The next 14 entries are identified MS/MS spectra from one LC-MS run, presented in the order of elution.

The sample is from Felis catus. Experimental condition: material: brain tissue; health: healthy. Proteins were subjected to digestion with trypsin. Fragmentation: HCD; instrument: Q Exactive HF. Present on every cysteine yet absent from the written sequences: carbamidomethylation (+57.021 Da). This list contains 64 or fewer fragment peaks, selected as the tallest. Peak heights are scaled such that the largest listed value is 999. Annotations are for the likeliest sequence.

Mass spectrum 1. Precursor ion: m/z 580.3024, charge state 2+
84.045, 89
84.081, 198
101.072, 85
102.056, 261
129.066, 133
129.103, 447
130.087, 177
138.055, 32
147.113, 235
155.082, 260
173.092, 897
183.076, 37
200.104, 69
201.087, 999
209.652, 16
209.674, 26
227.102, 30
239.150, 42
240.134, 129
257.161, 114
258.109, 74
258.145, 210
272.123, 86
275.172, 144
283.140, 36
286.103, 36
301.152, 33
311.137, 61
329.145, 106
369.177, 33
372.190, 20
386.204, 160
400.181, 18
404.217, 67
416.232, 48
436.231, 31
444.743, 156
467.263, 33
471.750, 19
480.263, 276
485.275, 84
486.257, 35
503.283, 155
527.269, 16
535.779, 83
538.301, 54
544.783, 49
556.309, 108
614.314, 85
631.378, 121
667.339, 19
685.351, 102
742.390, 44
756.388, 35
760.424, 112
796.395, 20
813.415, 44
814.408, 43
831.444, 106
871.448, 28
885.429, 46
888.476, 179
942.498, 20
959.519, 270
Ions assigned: {"147.113": "y1 +K", "275.172": "y2 +Q", "404.217": "y3 +E", "503.283": "y4 +V", "631.378": "y5 +K", "760.424": "y6 +E", "416.232": "y7++ +A", "888.476": "y8 +G", "444.743": "y8++", "959.519": "y9 +A", "480.263": "y9++", "544.783": "y10++ +E", "201.087": "b2 +AE", "272.123": "b3 +A", "329.145": "b4 +G", "400.181": "b5 +A", "756.388": "b8 +EKV", "885.429": "b9 +E", "129.103": "y1-H2O", "130.087": "y1-NH3", "257.161": "y2-H2O", "258.145": "y2-NH3", "386.204": "y3-H2O", "485.275": "y4-H2O", "486.257": "y4-NH3", "871.448": "y8-NH3", "436.231": "y8-NH3++", "942.498": "y9-NH3", "471.750": "y9-NH3++", "535.779": "y10-H2O++", "183.076": "b2-H2O", "311.137": "b4-H2O", "173.092": "a2", "301.152": "a4", "372.190": "a5", "129.066": "internal-AG", "200.104": "internal-AGA", "258.109": "internal-EQ", "84.045": "imm(E-H2O)", "84.081": "imm(K-NH3)", "101.072": "imm(Q)", "102.056": "imm(E)"}
ID: AEAGAEKVEQK (prob. 0.99)
Backbone bonds with an ion: 10 of 10
Precursor neutral mass: 1158.590 Da

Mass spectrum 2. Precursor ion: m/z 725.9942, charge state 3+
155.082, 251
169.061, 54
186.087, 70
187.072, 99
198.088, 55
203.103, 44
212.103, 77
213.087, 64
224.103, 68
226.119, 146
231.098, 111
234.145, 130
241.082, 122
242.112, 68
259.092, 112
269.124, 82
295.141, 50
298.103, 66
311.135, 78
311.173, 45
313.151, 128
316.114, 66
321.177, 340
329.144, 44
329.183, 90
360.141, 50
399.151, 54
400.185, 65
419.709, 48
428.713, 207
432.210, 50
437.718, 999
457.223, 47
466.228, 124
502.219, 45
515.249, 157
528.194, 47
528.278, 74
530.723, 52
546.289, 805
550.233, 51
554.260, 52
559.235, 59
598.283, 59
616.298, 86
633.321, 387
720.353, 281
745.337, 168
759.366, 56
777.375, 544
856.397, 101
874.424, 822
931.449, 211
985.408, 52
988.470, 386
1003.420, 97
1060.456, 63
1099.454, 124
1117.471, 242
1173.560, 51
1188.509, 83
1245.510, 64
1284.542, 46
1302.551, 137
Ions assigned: {"234.145": "y2 +SK", "321.177": "y3 +S", "546.289": "y5 +PQ", "633.321": "y6 +S", "720.353": "y7 +S", "777.375": "y8 +G", "874.424": "y9 +P", "437.718": "y9++", "931.449": "y10 +G", "466.228": "y10++", "988.470": "y11 +G", "1173.560": "y14 +GGA", "329.183": "b3 +KAE", "515.249": "b5 +GE", "616.298": "b6 +T", "745.337": "b7 +E", "1003.420": "b9 +EE", "502.219": "b9++", "1060.456": "b10 +G", "530.723": "b10++", "1117.471": "b11 +G", "559.235": "b11++", "1188.509": "b12 +A", "1245.510": "b13 +G", "1302.551": "b14 +G", "432.210": "y4-NH3", "528.278": "y5-H2O", "759.366": "y8-H2O", "428.713": "y9-H2O++", "457.223": "y10-H2O++", "311.173": "b3-H2O", "598.283": "b6-H2O", "985.408": "b9-H2O", "1099.454": "b11-H2O", "550.233": "b11-H2O++", "1284.542": "b14-H2O", "155.082": "internal-GP", "169.061": "internal-EG-H2O", "186.087": "internal-GGA", "187.072": "internal-EG", "203.103": "internal-ET-CO", "212.103": "internal-GGP", "213.087": "internal-ET-H2O", "224.103": "internal-PGS-H2O", "226.119": "internal-PQ", "231.098": "internal-ET", "241.082": "internal-EE-H2O", "242.112": "internal-PGS", "259.092": "internal-EE", "269.124": "internal-GGPG", "295.141": "internal-SPQ-H2O", "298.103": "internal-EGE-H2O", "313.151": "internal-SPQ", "316.114": "internal-EGE", "329.144": "internal-PGSS", "360.141": "internal-ETE", "400.185": "internal-SSPQ", "554.260": "internal-PGSSPQ"}
ID: KAEGETEEEGGAGGPGSSPQSSK (prob. 0.99)
Backbone bonds with an ion: 16 of 22
Precursor neutral mass: 2174.961 Da

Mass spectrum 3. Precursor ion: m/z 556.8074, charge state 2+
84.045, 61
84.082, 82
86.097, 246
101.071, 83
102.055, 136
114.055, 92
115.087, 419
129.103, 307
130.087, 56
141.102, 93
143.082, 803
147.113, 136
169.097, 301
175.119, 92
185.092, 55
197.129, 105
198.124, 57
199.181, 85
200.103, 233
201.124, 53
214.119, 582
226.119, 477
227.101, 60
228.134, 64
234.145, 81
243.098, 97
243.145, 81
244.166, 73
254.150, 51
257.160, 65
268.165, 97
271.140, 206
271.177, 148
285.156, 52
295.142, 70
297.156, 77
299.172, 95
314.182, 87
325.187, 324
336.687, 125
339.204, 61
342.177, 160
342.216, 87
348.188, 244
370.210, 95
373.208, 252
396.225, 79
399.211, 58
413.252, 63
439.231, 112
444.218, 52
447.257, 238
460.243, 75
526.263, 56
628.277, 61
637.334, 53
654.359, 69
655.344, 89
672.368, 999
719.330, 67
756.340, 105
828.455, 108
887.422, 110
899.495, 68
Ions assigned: {"147.113": "y1 +K", "234.145": "y2 +S", "348.188": "y3 +N", "447.257": "y4 +V", "672.368": "y6 +PQ", "336.687": "y6++", "828.455": "y8 +GV", "899.495": "y9 +A", "143.082": "b2 +AA", "214.119": "b3 +A", "285.156": "b4 +A", "342.177": "b5 +G", "129.103": "y1-H2O", "130.087": "y1-NH3", "654.359": "y6-H2O", "655.344": "y6-NH3", "115.087": "a2", "257.160": "a4", "314.182": "a5", "197.129": "internal-VP", "198.124": "internal-PQ-CO", "200.103": "internal-AAG", "226.119": "internal-PQ", "228.134": "internal-QV", "254.150": "internal-GVP", "271.140": "internal-AAAG", "299.172": "internal-AAGV", "325.187": "internal-VPQ", "439.231": "internal-PQVN", "526.263": "internal-PQVNS", "84.045": "imm(Q-NH3)", "84.082": "imm(K-NH3)", "101.071": "imm(Q)"}
ID: AAAAGVPQVNSK (prob. 0.99)
Backbone bonds with an ion: 9 of 11
Precursor neutral mass: 1111.600 Da

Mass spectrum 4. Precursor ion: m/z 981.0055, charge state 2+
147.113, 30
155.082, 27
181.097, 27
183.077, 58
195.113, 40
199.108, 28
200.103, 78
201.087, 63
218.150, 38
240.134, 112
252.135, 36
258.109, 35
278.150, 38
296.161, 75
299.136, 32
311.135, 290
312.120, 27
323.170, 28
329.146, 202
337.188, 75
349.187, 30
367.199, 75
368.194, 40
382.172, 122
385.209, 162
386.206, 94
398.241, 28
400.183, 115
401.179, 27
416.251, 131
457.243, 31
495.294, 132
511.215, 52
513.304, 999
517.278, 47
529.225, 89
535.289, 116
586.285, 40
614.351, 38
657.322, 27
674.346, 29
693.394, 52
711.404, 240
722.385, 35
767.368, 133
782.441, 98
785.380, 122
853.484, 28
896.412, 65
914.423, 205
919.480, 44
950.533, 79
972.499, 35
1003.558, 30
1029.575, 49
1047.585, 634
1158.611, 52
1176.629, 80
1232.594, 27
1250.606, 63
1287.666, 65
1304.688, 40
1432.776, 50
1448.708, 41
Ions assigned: {"147.113": "y1 +K", "218.150": "y2 +A", "416.251": "y4 +PT", "513.304": "y5 +P", "614.351": "y6 +T", "711.404": "y7 +P", "782.441": "y8 +A", "853.484": "y9 +A", "950.533": "y10 +P", "1047.585": "y11 +P", "1176.629": "y12 +E", "1304.688": "y13 +Q", "1432.776": "y14 +K", "201.087": "b2 +EA", "329.146": "b3 +Q", "400.183": "b4 +A", "529.225": "b5 +E", "657.322": "b6 +K", "785.380": "b7 +Q", "914.423": "b8 +E", "1250.606": "b12", "1448.708": "b14 +PT", "398.241": "y4-H2O", "495.294": "y5-H2O", "693.394": "y7-H2O", "1029.575": "y11-H2O", "1158.611": "y12-H2O", "1287.666": "y13-NH3", "183.077": "b2-H2O", "311.135": "b3-H2O", "312.120": "b3-NH3", "382.172": "b4-H2O", "511.215": "b5-H2O", "767.368": "b7-H2O", "896.412": "b8-H2O", "1232.594": "b12-H2O", "972.499": "prec-NH3++", "181.097": "internal-PT-H2O", "195.113": "internal-PP", "199.108": "internal-PT", "200.103": "internal-AQ", "240.134": "internal-PAA", "258.109": "internal-QE", "278.150": "internal-PTP-H2O", "296.161": "internal-PTP", "337.188": "internal-PPAA", "367.199": "internal-APTP", "368.194": "internal-EKQ-H2O", "386.206": "internal-EKQ", "457.243": "internal-QAEK", "535.289": "internal-PPAAPT"}
ID: EAQAEKQEPPAAPTPPTAK (prob. 0.99)
Backbone bonds with an ion: 16 of 18
Precursor neutral mass: 1959.996 Da

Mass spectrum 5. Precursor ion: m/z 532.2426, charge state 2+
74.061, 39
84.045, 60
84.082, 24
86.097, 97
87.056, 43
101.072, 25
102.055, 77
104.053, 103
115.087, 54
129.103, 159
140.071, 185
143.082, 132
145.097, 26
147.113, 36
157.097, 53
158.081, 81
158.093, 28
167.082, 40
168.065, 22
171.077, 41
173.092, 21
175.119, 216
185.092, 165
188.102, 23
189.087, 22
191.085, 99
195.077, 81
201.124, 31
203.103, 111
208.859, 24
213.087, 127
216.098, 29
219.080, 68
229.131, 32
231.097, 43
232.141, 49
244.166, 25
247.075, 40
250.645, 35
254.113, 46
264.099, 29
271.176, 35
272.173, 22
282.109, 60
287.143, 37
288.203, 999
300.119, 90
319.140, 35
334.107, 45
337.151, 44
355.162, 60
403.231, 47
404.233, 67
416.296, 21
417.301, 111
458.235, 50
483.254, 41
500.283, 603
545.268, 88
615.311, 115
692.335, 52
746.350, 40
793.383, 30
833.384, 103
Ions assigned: {"175.119": "y1 +R", "288.203": "y2 +L", "403.231": "y3 +D", "500.283": "y4 +P", "250.645": "y4++", "615.311": "y5 +D", "746.350": "y6 +M", "833.384": "y7 +S", "231.097": "b2 +ET", "158.093": "y1-NH3", "271.176": "y2-NH3", "483.254": "y4-NH3", "213.087": "b2-H2O", "300.119": "b3-H2O", "102.055": "a1", "203.103": "a2", "171.077": "internal-TS-H2O", "189.087": "internal-TS", "191.085": "internal-SM-CO", "219.080": "internal-SM", "247.075": "internal-MD", "334.107": "internal-SMD", "74.061": "imm(T)", "84.045": "imm(E-H2O)", "86.097": "imm(L/I)", "104.053": "imm(M)"}
ID: ETSMDPDLR (prob. 0.99)
Backbone bonds with an ion: 7 of 8
Precursor neutral mass: 1062.471 Da
Another precursor seems to contribute: GVNTFSPEGR (2+, m/z 532.26): b2 157.097, y2 232.141, y4 458.235, y5 545.268, y6 692.335, y7 793.383

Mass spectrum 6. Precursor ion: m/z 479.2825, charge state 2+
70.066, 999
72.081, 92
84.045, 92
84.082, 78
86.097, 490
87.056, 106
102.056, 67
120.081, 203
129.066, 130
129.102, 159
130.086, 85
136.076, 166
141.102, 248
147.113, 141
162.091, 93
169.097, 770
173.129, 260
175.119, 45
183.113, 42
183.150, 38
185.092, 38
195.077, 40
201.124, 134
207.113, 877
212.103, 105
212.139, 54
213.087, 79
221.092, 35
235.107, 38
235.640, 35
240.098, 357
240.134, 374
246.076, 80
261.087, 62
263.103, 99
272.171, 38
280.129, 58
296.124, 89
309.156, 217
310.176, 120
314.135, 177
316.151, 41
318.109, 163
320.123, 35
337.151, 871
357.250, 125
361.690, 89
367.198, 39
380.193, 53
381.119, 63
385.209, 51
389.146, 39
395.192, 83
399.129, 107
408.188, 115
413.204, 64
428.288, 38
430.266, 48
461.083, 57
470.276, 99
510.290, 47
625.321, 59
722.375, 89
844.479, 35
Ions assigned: {"147.113": "y1 +K", "357.250": "y3 +PI", "428.288": "y4 +A", "844.479": "y8", "201.124": "b2 +LS", "129.102": "y1-H2O", "130.086": "y1-NH3", "183.113": "b2-H2O", "173.129": "a2", "470.276": "prec-H2O++", "70.066": "imm(P)", "84.045": "imm(E-H2O)", "84.082": "imm(K-NH3)", "86.097": "imm(L/I)", "102.056": "imm(E)"}
ID: LSESLAPIK (prob. 0.99)
Backbone bonds with an ion: 5 of 8
Precursor neutral mass: 956.550 Da

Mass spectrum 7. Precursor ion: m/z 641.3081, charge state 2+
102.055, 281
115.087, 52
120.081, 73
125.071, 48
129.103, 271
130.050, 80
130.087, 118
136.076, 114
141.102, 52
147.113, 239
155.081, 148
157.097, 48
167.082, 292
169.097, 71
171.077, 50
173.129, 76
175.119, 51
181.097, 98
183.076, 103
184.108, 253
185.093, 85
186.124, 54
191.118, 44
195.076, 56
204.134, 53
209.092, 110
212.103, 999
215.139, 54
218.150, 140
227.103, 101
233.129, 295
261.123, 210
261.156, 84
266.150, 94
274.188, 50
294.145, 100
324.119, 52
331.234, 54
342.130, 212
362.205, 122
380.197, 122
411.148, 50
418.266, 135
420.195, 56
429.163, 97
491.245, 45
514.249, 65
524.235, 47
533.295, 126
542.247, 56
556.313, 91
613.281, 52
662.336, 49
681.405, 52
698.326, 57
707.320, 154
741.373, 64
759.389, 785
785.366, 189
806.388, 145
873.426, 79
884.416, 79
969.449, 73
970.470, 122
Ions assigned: {"147.113": "y1 +K", "218.150": "y2 +A", "331.234": "y3 +L", "418.266": "y4 +S", "533.295": "y5 +D", "662.336": "y6 +E", "759.389": "y7 +P", "380.197": "y7++", "873.426": "y8 +N", "183.076": "b2 +(pyro)-QA", "129.103": "y1-H2O", "130.087": "y1-NH3", "741.373": "y7-H2O", "155.081": "a2", "324.119": "internal-PED-H2O", "342.130": "internal-PED", "429.163": "internal-PEDS", "542.247": "internal-PEDSL", "613.281": "internal-PEDSLA", "102.055": "imm(E)"}
ID: (pyro)-QAEPNPEDSLAK (prob. 0.99)
Backbone bonds with an ion: 9 of 11
Precursor neutral mass: 1280.602 Da

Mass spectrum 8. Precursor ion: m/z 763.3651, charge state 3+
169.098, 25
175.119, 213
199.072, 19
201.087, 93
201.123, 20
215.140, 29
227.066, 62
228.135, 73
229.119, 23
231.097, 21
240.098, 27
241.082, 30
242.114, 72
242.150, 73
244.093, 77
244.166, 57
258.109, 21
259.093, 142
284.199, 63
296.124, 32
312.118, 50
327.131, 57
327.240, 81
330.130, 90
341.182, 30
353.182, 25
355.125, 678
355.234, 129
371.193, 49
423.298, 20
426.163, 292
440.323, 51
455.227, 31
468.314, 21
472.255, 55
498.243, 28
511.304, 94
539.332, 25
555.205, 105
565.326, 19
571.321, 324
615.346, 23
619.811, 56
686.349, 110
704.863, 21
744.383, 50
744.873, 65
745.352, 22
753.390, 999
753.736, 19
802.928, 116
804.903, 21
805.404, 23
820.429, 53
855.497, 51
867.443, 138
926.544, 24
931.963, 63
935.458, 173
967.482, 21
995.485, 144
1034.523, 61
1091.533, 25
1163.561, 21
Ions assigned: {"175.119": "y1 +R", "472.255": "y4 +PAE", "571.321": "y5 +V", "686.349": "y6 +D", "995.485": "y9 +PPD", "498.243": "y9++", "619.811": "y11++ +SR", "704.863": "y13++ +GL", "753.390": "y14++ +P", "802.928": "y15++ +V", "867.443": "y16++ +E", "931.963": "y17++ +E", "967.482": "y18++ +A", "227.066": "b2 +(pyro)-QD", "355.125": "b3 +Q", "426.163": "b4 +A", "555.205": "b5 +E", "455.227": "y4-NH3", "744.383": "y14-H2O++", "744.873": "y14-NH3++", "199.072": "a2", "327.131": "a3", "169.098": "internal-PA", "201.087": "internal-AE", "201.123": "internal-LS", "229.119": "internal-EV", "231.097": "internal-EE-CO", "241.082": "internal-EE-H2O", "244.093": "internal-DQ", "259.093": "internal-EE", "312.118": "internal-AEE-H2O", "330.130": "internal-AEE"}
ID: (pyro)-QDQAEEVPGLSRPPDDVPAER (prob. 0.99)
Backbone bonds with an ion: 13 of 20
Precursor neutral mass: 2287.073 Da

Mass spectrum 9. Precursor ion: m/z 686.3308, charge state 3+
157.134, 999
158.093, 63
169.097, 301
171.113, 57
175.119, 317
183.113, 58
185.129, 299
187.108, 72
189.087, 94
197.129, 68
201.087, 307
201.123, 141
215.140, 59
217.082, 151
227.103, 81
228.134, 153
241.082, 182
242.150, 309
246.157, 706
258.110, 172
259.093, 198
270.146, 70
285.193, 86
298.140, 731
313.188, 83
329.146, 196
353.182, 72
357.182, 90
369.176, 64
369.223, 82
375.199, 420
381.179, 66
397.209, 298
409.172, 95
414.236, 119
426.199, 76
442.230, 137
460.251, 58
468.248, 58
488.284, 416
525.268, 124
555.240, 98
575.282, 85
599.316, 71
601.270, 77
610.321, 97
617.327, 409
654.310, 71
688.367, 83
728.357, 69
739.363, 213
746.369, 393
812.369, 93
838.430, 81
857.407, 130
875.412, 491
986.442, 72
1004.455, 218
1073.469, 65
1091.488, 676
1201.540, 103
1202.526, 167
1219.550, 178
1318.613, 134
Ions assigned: {"175.119": "y1 +R", "246.157": "y2 +A", "375.199": "y3 +E", "488.284": "y4 +I", "617.327": "y5 +E", "746.369": "y6 +E", "875.412": "y7 +E", "1004.455": "y8 +E", "1091.488": "y9 +S", "1219.550": "y10 +Q", "1318.613": "y11 +V", "185.129": "b2 +AI", "242.150": "b3 +G", "313.188": "b4 +A", "442.230": "b5 +E", "610.321": "b7 +PA", "739.363": "b8 +E", "838.430": "b9 +V", "158.093": "y1-NH3", "599.316": "y5-H2O", "728.357": "y6-H2O", "857.407": "y7-H2O", "986.442": "y8-H2O", "1073.469": "y9-H2O", "1201.540": "y10-H2O", "1202.526": "y10-NH3", "601.270": "y10-H2O++", "157.134": "a2", "285.193": "a4", "414.236": "a5", "169.097": "internal-PA", "171.113": "internal-IG", "189.087": "internal-SE-CO", "201.087": "internal-AE", "217.082": "internal-SE", "227.103": "internal-EP", "228.134": "internal-VQ", "241.082": "internal-EE-H2O", "258.110": "internal-GAE", "259.093": "internal-EE", "298.140": "internal-AEP", "369.176": "internal-AEPA", "397.209": "internal-PAEV", "525.268": "internal-PAEVQ"}
ID: AIGAEPAEVQSEEEEIEAR (prob. 0.99)
Backbone bonds with an ion: 16 of 18
Precursor neutral mass: 2055.971 Da

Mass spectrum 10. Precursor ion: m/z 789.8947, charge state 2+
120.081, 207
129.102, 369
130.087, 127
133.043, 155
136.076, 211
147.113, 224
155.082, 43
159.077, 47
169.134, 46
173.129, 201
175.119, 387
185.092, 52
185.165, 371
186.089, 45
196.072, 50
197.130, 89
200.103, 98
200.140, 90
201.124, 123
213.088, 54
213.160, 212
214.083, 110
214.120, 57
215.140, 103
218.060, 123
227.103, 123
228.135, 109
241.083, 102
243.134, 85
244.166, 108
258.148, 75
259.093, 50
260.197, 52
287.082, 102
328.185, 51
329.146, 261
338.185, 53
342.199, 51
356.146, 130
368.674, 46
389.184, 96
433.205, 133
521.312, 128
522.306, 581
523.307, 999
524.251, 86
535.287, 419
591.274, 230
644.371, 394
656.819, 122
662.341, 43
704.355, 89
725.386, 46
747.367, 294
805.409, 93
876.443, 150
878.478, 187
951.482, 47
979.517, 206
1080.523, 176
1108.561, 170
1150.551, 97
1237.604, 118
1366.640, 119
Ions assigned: {"175.119": "y1 +R", "644.371": "y6", "878.478": "y8 +SF", "979.517": "y9 +T", "1108.561": "y10 +E", "1237.604": "y11 +E", "1366.640": "y12 +E", "213.160": "b2 +VL", "342.199": "b3 +E", "185.165": "a2", "433.205": "internal-TSFP", "120.081": "imm(F)"}
ID: VLEEETSFPLTTGR (prob. 0.90)
Backbone bonds with an ion: 7 of 13
Precursor neutral mass: 1577.775 Da

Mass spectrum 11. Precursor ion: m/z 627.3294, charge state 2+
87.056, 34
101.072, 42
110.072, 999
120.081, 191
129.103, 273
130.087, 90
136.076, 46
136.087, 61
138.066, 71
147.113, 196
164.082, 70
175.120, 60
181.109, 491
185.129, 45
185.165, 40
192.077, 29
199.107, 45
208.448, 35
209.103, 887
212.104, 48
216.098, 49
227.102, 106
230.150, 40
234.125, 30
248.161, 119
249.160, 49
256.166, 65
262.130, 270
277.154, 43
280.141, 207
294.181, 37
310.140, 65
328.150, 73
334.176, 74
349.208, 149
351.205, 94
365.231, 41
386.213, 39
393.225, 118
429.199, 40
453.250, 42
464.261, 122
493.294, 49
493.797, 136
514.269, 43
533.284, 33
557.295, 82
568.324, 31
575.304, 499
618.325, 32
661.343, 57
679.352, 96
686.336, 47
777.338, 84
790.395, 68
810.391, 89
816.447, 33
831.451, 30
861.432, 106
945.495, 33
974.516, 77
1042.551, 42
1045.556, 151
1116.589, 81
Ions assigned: {"147.113": "y1 +K", "248.161": "y2 +T", "349.208": "y3 +T", "575.304": "y5 +PE", "790.395": "y7 +SQ", "861.432": "y8 +A", "974.516": "y9 +L", "1045.556": "y10 +A", "1116.589": "y11 +A", "209.103": "b2 +HA", "280.141": "b3 +A", "393.225": "b4 +L", "464.261": "b5 +A", "679.352": "b7 +SQ", "129.103": "y1-H2O", "130.087": "y1-NH3", "230.150": "y2-H2O", "557.295": "y5-H2O", "686.336": "y6-NH3", "262.130": "b3-H2O", "533.284": "b6-H2O", "661.343": "b7-H2O", "181.109": "a2", "365.231": "a4", "618.325": "prec-H2O++", "185.129": "internal-AL", "199.107": "internal-PE-CO", "216.098": "internal-SQ", "227.102": "internal-PE", "256.166": "internal-AAL", "310.140": "internal-PET-H2O", "328.150": "internal-PET", "429.199": "internal-PETT", "101.072": "imm(Q)", "110.072": "imm(H)"}
ID: HAALASQPETTK (prob. 0.99)
Backbone bonds with an ion: 9 of 11
Precursor neutral mass: 1252.644 Da

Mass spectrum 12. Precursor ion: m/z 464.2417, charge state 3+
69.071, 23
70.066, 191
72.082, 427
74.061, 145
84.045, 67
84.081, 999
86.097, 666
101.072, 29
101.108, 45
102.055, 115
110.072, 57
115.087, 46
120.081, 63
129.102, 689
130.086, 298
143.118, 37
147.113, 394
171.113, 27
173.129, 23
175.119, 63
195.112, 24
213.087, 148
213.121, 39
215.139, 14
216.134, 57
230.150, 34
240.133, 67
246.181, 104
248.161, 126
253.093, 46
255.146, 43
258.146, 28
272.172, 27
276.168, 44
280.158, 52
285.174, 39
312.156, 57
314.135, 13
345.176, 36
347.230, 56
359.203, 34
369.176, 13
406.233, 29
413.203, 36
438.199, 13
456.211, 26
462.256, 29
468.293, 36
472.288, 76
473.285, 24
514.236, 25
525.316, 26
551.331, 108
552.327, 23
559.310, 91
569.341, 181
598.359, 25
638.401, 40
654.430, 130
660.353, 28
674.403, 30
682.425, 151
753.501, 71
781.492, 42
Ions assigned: {"147.113": "y1 +K", "74.061": "y1++", "248.161": "y2 +T", "347.230": "y3 +V", "462.256": "y4 +D", "559.310": "y5 +P", "280.158": "y5++", "660.353": "y6 +T", "258.146": "b2 +KE", "345.176": "b3 +S", "129.102": "y1-H2O", "130.086": "y1-NH3", "240.133": "b2-H2O", "514.236": "b9-NH3++", "101.108": "a1", "230.150": "a2", "312.156": "internal-PDV", "314.135": "internal-TPD", "413.203": "internal-TPDV", "70.066": "imm(P)", "72.082": "imm(V)", "84.045": "imm(E-H2O)", "84.081": "imm(K-NH3)", "102.055": "imm(E)"}
ID: KESKEETPDVTK (prob. 0.99)
Backbone bonds with an ion: 8 of 11
Precursor neutral mass: 1389.703 Da

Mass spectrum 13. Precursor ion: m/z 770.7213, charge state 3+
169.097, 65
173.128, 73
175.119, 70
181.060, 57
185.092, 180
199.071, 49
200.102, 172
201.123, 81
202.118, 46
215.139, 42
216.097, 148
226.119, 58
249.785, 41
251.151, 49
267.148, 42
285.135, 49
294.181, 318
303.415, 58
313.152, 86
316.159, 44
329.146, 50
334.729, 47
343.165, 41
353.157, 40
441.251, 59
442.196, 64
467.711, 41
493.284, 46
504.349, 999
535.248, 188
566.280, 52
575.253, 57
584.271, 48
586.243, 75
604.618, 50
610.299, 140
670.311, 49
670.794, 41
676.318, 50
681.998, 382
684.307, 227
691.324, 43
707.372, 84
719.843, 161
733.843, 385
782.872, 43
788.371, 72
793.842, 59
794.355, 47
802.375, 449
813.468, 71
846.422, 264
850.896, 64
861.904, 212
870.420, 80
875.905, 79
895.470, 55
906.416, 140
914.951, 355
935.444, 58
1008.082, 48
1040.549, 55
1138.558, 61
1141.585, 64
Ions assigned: {"294.181": "y2 +FK", "493.284": "y4 +QA", "707.372": "y6 +DV", "870.420": "y7 +Y", "1040.549": "y9 +GL", "1141.585": "y10 +T", "185.092": "b2 +(ac)-AA", "313.152": "b3 +Q", "442.196": "b4 +E"}
ID: (ac)-AAQEADLESLVTGLYDVQAFK (prob. 0.90)
Backbone bonds with an ion: 9 of 20
Precursor neutral mass: 2309.142 Da

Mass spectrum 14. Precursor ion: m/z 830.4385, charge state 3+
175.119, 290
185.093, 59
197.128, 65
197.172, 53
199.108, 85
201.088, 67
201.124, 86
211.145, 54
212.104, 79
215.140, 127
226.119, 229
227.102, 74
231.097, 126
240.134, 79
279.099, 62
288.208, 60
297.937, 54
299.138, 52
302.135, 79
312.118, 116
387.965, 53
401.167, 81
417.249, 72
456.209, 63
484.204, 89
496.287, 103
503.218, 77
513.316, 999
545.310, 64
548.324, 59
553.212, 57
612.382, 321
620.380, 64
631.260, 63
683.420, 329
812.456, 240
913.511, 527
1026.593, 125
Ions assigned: {"175.119": "y1 +R", "288.208": "y2 +L", "513.316": "y4 +PQ", "612.382": "y5 +V", "683.420": "y6 +A", "812.456": "y7 +E", "913.511": "y8 +T", "1026.593": "y9 +I", "401.167": "b4", "631.260": "b6 +TE", "496.287": "y4-NH3", "312.118": "b3-H2O", "484.204": "b5-H2O", "231.097": "a2", "302.135": "a3", "197.128": "internal-VP", "201.088": "internal-EA", "215.140": "internal-LT", "226.119": "internal-PQ", "279.099": "internal-YD"}
ID: EEAATELTGGLYDLITEAVPQLR (prob. 0.90)
Backbone bonds with an ion: 10 of 22
Precursor neutral mass: 2488.294 Da